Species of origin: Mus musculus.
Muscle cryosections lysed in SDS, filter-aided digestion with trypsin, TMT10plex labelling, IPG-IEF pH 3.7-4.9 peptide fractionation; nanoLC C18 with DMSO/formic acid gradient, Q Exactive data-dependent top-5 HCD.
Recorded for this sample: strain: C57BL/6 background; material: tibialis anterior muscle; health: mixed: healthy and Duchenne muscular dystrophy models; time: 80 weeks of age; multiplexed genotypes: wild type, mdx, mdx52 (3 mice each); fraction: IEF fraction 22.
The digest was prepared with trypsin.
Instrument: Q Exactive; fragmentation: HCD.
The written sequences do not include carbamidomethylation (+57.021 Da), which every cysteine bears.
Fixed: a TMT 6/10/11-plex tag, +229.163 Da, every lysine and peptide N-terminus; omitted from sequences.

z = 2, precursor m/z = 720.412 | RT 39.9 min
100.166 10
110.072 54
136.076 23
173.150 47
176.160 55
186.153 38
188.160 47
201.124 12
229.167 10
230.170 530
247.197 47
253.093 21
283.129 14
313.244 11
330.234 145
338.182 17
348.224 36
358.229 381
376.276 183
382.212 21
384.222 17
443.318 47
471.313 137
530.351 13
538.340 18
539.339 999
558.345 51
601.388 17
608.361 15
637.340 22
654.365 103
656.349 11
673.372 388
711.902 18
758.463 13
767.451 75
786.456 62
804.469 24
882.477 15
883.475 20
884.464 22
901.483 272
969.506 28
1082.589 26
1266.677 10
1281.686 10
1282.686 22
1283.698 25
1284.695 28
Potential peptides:
- QLSDLN[Deamidated]YK, probability 99%
Modified residues: deamidation on N6
Monoisotopic mass: 1438.8073 Da
Bonds covered: 7 of 7
Labelled peaks:
* 136.076 = immonium Y
* 201.124 = internal-LS
* 230.170 = cleaved tag
* 330.234 = a1
* 358.229 = b1
* 376.276 = y1
* 443.318 = a2
* 471.313 = b2
* 530.351 = a3
* 539.339 = y2
* 558.345 = b3
* 637.340 = y3-NH3
* 654.365 = y3
* 656.349 = b4-NH3
* 673.372 = b4
* 711.902 = precursor-NH3^2
* 758.463 = a5
* 767.451 = y4
* 786.456 = b5
* 882.477 = y5
* 883.475 = b6-H2O
* 884.464 = b6-NH3
* 901.483 = b6
* 969.506 = y6
* 1082.589 = y7